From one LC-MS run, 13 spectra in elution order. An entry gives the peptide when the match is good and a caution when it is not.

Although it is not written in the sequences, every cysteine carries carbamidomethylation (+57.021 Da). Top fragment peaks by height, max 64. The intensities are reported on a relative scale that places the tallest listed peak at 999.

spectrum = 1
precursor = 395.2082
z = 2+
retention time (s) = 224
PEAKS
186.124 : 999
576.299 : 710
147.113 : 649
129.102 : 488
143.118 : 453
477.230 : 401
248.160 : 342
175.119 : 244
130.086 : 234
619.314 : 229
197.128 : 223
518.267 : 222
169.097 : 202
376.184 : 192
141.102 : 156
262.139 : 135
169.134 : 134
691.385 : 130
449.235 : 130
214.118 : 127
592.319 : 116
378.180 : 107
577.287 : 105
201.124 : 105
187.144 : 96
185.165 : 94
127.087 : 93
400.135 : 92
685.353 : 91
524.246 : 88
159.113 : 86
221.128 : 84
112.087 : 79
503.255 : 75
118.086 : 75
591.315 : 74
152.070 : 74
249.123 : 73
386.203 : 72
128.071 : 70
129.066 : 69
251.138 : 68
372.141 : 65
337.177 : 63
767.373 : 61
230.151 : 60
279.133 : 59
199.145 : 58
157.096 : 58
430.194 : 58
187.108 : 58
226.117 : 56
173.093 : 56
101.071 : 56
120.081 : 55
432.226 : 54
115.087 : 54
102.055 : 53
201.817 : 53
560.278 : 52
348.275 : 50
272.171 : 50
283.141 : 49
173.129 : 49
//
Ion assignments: 147.113 = y1; 262.139 = y2; 376.184 = y3; 477.230 = y4; 576.299 = y5; 214.118 = b2; 129.102 = y1-18; 130.086 = y1-17; 186.124 = a2; 386.203 = p-18(2+); 430.194 = internal-VTND
Suggested sequence: NVVTNDK, 0.90
Monoisotopic mass: 788.4028 Da; Error: -1.2 ppm; Backbone bonds with an ion: 5 of 6; Protein: 60S ribosomal protein L27 (AXG93_2278s1100, A0A176WHH2)

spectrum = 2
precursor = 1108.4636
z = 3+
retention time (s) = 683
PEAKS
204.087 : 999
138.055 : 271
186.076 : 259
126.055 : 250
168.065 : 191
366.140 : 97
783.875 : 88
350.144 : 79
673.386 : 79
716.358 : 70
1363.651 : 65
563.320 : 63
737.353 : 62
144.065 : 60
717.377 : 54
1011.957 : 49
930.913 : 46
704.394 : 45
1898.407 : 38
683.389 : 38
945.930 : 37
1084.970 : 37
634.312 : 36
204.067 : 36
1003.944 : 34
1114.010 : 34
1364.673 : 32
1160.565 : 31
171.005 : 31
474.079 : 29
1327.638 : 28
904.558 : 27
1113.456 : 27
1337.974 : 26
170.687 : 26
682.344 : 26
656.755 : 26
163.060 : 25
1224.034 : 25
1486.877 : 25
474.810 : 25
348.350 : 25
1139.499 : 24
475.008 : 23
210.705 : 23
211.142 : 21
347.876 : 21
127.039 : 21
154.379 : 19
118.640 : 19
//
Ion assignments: no ion series assigned
Suggested sequence: unassigned

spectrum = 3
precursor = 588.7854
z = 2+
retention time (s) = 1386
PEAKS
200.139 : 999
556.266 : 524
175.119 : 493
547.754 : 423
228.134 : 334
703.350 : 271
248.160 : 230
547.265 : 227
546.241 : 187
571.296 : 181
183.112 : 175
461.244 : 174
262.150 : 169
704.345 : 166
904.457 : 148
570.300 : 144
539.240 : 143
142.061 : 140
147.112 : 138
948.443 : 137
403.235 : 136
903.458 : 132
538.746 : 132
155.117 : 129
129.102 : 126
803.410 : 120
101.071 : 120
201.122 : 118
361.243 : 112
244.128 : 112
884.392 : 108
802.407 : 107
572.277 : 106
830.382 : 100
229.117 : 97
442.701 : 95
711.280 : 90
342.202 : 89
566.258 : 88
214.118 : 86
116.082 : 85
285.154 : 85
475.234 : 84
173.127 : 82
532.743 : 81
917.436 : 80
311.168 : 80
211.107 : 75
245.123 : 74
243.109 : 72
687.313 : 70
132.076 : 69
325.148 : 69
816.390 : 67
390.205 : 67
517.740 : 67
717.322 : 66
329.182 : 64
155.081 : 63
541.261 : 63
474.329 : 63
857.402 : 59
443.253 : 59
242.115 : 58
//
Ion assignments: no ion series assigned
Suggested sequence: no peptide assigned

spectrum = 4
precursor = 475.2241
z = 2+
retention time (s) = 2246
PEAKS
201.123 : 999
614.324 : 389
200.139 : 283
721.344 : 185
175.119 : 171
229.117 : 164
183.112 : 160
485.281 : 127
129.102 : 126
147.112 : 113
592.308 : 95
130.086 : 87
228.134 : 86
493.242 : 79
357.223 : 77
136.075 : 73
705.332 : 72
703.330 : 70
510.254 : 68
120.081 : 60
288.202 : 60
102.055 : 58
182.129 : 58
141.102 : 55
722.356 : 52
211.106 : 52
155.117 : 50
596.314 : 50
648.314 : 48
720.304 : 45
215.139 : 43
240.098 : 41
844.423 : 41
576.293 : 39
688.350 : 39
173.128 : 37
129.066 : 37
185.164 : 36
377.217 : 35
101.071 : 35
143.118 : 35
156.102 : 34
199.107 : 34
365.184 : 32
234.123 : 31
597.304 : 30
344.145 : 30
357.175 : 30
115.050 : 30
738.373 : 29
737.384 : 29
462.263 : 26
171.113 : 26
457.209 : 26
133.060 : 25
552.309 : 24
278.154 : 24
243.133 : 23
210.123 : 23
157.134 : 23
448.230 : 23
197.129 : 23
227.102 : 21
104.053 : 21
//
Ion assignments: no ion series assigned
Suggested sequence: none found

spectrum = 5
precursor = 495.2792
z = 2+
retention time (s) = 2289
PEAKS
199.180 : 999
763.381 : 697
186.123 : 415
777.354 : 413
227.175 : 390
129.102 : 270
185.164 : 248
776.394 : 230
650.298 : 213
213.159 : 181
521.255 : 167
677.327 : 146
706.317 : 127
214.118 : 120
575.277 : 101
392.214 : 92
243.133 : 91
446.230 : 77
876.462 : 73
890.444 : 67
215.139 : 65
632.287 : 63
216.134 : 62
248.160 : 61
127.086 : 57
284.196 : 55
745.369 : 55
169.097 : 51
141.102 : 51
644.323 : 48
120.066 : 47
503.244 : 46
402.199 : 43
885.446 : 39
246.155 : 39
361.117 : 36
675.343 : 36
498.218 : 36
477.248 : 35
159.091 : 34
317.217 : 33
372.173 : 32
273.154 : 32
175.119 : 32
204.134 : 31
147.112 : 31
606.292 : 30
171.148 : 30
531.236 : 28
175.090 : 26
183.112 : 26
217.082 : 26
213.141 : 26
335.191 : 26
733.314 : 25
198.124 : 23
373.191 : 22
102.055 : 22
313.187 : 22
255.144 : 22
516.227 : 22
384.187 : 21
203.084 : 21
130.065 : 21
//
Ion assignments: no ion series assigned
Suggested sequence: no peptide assigned
Some peaks fit a peptide that may have been co-isolated: NVVAECLGK/2 at m/z 495.26, with 147.112 = y1; 204.134 = y2; 214.118 = b2; 313.187 = b3; 317.217 = y3; 477.248 = y4; 606.292 = y5; 677.327 = y6; 776.394 = y7

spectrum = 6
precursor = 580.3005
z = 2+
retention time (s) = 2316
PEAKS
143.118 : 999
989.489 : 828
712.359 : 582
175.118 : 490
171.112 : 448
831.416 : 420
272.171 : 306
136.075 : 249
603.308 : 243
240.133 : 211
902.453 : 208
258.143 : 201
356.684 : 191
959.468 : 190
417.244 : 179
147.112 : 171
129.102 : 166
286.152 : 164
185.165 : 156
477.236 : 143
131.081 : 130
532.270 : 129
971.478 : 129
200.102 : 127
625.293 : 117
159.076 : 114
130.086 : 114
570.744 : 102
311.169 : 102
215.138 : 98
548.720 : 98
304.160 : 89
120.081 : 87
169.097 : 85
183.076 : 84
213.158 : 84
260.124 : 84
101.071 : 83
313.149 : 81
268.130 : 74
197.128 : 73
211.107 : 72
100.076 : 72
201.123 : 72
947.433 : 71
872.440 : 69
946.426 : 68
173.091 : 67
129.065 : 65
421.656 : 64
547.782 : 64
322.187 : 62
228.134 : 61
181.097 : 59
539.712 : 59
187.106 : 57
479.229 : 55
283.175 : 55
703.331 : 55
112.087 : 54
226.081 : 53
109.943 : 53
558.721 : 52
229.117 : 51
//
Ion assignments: no ion series assigned
Suggested sequence: no reliable match

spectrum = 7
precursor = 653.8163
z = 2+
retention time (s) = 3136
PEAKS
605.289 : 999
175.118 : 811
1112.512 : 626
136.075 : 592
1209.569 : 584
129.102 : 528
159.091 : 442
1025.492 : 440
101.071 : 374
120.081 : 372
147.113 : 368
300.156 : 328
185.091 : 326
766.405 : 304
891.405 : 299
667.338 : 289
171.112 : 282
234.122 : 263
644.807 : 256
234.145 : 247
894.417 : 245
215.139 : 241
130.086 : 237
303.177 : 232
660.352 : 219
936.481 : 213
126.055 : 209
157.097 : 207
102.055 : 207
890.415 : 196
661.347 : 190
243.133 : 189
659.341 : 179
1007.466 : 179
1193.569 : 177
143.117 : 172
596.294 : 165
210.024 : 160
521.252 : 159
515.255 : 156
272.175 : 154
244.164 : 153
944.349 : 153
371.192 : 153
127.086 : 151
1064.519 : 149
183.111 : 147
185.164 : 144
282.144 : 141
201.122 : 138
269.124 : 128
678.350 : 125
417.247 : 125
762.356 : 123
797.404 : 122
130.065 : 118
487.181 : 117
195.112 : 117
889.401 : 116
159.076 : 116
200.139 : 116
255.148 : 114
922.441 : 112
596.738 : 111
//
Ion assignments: no ion series assigned
Suggested sequence: unassigned

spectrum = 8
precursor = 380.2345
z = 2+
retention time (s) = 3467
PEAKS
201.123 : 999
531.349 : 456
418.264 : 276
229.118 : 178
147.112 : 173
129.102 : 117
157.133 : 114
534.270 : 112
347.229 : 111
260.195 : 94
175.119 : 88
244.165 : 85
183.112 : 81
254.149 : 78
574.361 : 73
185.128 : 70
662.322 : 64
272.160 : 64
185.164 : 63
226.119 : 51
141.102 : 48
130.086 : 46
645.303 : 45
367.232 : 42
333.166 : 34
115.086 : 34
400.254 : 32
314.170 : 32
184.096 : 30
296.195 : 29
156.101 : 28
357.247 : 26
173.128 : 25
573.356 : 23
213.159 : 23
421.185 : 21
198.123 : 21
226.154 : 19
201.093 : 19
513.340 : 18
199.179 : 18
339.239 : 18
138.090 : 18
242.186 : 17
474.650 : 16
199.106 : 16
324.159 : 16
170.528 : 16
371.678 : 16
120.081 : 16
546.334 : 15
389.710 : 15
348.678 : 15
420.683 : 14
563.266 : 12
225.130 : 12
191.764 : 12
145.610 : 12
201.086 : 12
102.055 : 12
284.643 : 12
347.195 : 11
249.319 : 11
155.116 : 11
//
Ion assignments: 147.112 = y1; 260.195 = y2; 347.229 = y3; 418.264 = y4; 531.349 = y5; 229.118 = b2; 129.102 = y1-18; 130.086 = y1-17; 242.186 = y2-18; 400.254 = y4-18; 513.340 = y5-18; 201.123 = a2; 157.133 = internal-IA-28; 185.128 = internal-IA; 254.149 = internal-IAS-18; 272.160 = internal-IAS
Suggested sequence: DLIASIK, 0.90
Monoisotopic mass: 758.4538 Da; Error: +0.8 ppm; Backbone bonds with an ion: 5 of 6

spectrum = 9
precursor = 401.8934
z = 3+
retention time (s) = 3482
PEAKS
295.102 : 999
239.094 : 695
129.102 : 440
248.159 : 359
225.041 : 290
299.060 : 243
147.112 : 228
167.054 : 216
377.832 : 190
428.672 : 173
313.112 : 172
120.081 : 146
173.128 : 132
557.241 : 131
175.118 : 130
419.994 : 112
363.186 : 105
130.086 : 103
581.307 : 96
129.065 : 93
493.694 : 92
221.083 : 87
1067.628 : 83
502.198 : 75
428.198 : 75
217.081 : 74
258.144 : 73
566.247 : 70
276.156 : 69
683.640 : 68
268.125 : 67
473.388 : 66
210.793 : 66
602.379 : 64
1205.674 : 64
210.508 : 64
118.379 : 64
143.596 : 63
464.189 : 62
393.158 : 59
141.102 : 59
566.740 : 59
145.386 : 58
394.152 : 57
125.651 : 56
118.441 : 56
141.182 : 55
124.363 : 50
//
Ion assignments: no ion series assigned
Suggested sequence: not identified

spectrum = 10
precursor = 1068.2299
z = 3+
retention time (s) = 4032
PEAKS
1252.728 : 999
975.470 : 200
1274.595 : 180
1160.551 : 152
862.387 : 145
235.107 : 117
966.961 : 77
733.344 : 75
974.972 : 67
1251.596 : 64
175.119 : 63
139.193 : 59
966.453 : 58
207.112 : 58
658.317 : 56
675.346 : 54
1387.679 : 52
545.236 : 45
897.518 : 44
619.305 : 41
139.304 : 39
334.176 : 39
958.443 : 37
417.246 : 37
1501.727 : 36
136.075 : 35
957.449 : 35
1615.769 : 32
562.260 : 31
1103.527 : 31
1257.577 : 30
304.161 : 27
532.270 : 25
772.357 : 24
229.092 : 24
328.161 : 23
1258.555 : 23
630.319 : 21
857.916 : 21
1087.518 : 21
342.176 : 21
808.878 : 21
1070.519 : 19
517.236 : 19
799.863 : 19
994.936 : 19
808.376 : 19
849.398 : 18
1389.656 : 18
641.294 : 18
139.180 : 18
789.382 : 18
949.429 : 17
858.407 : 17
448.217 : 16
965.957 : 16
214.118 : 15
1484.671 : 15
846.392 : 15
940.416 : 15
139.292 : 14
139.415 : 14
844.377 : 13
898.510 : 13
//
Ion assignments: no ion series assigned
Suggested sequence: no confident match

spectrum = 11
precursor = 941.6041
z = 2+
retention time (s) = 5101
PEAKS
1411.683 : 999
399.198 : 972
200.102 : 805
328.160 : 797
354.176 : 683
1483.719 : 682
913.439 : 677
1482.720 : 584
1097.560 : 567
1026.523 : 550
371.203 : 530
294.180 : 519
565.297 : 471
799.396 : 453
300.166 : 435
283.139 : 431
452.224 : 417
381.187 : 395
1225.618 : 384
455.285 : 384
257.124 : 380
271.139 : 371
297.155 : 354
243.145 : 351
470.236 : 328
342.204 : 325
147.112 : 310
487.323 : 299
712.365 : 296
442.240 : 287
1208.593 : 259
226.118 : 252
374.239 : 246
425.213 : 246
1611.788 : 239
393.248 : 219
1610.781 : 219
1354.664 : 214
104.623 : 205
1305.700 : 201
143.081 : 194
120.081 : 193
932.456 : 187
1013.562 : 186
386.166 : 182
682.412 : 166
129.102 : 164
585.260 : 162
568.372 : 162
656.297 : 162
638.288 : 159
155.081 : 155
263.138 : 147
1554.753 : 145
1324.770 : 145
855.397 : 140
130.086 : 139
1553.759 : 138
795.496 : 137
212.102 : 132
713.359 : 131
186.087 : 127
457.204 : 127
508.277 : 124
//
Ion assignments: no ion series assigned
Suggested sequence: not identified
Some peaks fit a peptide that may have been co-isolated: AAGAGAAGEQALNSFGDVFK/2 at m/z 940.96, with 143.081 = b2; 147.112 = y1; 200.102 = b3; 271.139 = b4; 294.180 = y2; 328.160 = b5; 393.248 = y3; 399.198 = b6; 470.236 = b7; 508.277 = y4; 565.297 = y5; 656.297 = b9; 712.365 = y6; 799.396 = y7; 855.397 = b11; 913.439 = y8; 1026.523 = y9; 1097.560 = y10; 1225.618 = y11; 1354.664 = y12; 1411.683 = y13; 1482.720 = y14; 1553.759 = y15; 1610.781 = y16

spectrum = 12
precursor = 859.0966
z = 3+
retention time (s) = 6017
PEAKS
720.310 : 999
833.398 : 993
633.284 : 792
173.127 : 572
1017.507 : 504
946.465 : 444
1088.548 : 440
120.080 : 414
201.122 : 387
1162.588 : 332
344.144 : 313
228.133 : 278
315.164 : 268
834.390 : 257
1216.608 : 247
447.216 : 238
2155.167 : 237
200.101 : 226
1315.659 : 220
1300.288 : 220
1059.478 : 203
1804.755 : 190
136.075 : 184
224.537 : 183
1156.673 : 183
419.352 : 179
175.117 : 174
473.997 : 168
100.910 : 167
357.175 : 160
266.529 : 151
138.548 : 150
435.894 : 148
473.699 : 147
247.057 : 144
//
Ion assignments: no ion series assigned
Suggested sequence: none found

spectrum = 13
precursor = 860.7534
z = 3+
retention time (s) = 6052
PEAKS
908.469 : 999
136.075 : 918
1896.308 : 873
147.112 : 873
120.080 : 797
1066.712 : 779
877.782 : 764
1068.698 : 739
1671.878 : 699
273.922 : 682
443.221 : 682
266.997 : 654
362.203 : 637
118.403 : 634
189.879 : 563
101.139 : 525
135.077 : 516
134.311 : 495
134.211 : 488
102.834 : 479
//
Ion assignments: no ion series assigned
Suggested sequence: unidentified

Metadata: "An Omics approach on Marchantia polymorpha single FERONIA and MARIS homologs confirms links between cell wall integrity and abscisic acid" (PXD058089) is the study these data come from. Organism(s): Marchantia polymorpha. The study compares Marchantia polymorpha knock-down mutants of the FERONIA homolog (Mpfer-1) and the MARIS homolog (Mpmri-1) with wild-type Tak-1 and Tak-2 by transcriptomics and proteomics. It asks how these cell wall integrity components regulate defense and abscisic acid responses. Experimental condition: run type: fraction series; material: thallus with rhizoids; pooled conditions: Tak-1, Tak-2, Mpfer-1, Mpmri-1; extract: strong cation exchange fractionation; fraction: SCX fraction 5. Digested with trypsin. Instrument: Q Exactive Plus, HCD.